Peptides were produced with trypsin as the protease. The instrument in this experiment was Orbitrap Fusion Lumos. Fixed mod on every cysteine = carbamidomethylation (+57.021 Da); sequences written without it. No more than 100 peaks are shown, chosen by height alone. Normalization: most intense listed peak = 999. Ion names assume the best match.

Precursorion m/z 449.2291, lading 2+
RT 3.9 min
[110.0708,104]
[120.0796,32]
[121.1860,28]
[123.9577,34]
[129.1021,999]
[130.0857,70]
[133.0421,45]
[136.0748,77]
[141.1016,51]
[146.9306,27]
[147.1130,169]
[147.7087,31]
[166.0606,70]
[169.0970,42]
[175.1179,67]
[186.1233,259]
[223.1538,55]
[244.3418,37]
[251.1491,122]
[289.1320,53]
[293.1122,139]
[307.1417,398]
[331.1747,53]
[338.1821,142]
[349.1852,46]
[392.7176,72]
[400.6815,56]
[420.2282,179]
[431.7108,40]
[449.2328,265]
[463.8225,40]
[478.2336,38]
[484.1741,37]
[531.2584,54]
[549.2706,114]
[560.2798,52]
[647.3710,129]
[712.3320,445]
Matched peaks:
- y1, 147.1130
- y2, 307.1417
- y3, 420.2282
- y4, 549.2706
- y5, 712.3320
- b2, 186.1233
- b3, 349.1852
- b4, 478.2336
- y1-H2O, 129.1021
- y1-NH3, 130.0857
- y2-H2O, 289.1320
- y4-H2O, 531.2584
- b2-NH3, 169.0970
- b3-H2O, 331.1747
- internal-YE, 293.1122
- immonium C(cam), 133.0421
- immonium Y, 136.0748
Suggested sequence: GKYEICK, probability 0.99
Modifications: only the fixed ones | Elemental formula: C39H64N10O12S | Precursor error: +1.2 ppm | Precursor neutral mass: 896.444 Da